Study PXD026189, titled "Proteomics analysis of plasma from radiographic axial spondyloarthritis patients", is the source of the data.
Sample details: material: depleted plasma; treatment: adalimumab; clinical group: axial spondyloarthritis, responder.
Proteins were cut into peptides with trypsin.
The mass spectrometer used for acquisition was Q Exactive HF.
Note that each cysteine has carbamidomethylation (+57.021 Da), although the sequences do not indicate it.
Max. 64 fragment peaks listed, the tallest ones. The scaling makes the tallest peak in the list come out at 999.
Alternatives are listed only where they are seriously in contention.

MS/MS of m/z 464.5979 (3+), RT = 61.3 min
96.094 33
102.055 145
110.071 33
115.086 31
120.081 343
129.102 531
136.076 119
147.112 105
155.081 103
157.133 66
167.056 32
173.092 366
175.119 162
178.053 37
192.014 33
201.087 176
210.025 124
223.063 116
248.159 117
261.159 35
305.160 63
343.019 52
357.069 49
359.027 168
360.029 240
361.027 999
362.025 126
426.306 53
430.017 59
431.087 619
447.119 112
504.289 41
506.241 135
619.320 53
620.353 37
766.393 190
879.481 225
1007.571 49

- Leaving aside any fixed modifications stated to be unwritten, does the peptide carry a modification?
  The answer is no.

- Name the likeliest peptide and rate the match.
  AEALKLFLEETK
Posterior probability: 0.99
Close rivals: none close

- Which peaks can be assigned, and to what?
  129.102 (y1-H2O) | 173.092 (a2) | 120.081 (imm(F)) | 879.481 (y7) | 766.393 (y6) | 201.087 (b2) | 102.055 (imm(E)) | 506.241 (y4) | 248.159 (y2) | 147.112 (y1) | 426.306 (int. ALKL) | 619.320 (y5) | 1007.571 (y8) | 504.289 (y8++)

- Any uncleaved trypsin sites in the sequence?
  Missed sites: 1, after K5.

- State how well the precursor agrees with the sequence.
  The calculated value is m/z 464.5975, and the resulting error is +0.8 ppm.